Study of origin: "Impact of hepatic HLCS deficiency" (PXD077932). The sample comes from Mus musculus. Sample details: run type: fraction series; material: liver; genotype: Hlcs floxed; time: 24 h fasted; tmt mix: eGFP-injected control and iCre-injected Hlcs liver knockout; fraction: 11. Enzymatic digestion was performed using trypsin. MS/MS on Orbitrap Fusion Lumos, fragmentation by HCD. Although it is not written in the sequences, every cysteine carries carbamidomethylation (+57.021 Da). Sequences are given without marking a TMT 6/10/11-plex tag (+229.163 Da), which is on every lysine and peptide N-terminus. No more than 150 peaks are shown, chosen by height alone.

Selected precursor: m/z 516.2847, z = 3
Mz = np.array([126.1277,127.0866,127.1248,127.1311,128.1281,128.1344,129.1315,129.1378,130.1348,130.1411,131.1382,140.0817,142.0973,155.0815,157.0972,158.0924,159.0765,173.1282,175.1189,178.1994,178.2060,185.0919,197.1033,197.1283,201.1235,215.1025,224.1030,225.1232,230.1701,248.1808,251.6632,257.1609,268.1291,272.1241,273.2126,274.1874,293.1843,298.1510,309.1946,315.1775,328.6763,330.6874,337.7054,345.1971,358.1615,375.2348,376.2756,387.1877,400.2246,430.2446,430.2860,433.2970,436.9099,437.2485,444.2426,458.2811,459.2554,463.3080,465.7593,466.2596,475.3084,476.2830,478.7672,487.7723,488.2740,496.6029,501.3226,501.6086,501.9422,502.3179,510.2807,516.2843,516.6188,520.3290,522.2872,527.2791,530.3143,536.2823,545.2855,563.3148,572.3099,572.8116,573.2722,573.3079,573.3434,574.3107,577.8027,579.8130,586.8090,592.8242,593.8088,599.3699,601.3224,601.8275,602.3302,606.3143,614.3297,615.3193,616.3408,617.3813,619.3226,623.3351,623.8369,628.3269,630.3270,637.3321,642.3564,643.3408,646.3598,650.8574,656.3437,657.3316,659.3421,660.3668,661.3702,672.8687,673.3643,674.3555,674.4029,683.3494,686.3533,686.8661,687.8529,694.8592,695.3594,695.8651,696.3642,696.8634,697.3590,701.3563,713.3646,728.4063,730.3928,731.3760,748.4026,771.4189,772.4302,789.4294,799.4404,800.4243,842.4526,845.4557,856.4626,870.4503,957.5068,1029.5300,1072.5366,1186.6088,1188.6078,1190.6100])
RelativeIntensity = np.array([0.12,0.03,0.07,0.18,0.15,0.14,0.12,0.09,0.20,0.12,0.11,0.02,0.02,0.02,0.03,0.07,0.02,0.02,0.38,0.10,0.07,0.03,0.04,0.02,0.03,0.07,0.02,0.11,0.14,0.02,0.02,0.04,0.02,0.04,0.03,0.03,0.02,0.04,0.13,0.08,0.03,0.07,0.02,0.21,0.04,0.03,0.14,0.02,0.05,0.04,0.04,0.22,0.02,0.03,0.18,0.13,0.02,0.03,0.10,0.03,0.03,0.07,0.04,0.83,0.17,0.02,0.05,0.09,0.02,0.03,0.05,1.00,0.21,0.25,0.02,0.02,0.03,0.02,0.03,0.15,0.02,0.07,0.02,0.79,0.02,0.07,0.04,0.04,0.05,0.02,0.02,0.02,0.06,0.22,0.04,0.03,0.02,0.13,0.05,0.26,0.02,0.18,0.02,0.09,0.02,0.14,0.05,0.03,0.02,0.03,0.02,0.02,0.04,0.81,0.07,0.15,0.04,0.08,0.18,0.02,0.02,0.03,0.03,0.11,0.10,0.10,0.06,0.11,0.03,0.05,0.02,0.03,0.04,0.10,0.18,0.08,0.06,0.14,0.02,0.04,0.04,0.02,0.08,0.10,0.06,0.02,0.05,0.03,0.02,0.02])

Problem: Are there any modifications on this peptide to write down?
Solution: Modifications to report: none.

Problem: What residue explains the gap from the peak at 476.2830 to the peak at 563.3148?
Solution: The gap amounts to 87.0318; the matching residue is serine (S) at residue mass 87.0320.

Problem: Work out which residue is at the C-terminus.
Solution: R, arginine.

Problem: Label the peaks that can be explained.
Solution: 126.1277: reporter | 127.1248: reporter | 127.1311: reporter | 128.1281: reporter | 128.1344: reporter | 129.1315: reporter | 129.1378: reporter | 130.1348: reporter | 130.1411: reporter | 131.1382: reporter | 157.0972: int. PS-CO | 158.0924: y1-NH3+ | 159.0765: int. TG | 173.1282: int. TV-CO | 175.1189: y1+ | 185.0919: int. PS | 201.1235: int. TV | 230.1701: intact tag | 257.1609: y2-NH3+ | 274.1874: y2+ | 315.1775: int. TGR | 330.6874: y6++ | 345.1971: b1+ | 375.2348: y3+ | 387.1877: int. LDTG | 400.2246: y7-NH3++ | 430.2860: a2+ | 437.2485: y8++ | 444.2426: b6++ | 458.2811: b2+ | 459.2554: y4-NH3+ | 476.2830: y4+ | 478.7672: y9-H2O++ | 487.7723: y9++ | 488.2740: y9++ isotope | 510.2807: prec-H2O+++ | 516.2843: prec+++ | 516.6188: prec+++ isotope | 527.2791: b8-H2O++ | 536.2823: b8++ | 545.2855: y10++ | 563.3148: y5+ | 573.3079: b3+ | 574.3107: b3+ isotope | 577.8027: b9-H2O++ | 586.8090: b9++ | 592.8242: y11-H2O++ | 601.8275: y11++ | 602.3302: y11++ isotope | 628.3269: b10-H2O++ | 637.3321: b10++ | 642.3564: y6-H2O+ | 643.3408: y6-NH3+ | 646.3598: a4+ | 656.3437: b4-H2O+ | 660.3668: y6+ | 661.3702: y6+ isotope | 674.3555: b4+ | 686.8661: b11++ | 713.3646: b5-H2O+ | 731.3760: b5+ | 799.4404: y7-NH3+ | 856.4626: y8-NH3+ | 870.4503: b6-NH3+ | 957.5068: y9-NH3+ | 1072.5366: y10-NH3+

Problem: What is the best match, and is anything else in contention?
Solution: {"DLDTGRPSTTVR": "very strong, 99%"}

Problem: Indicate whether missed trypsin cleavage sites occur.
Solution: No.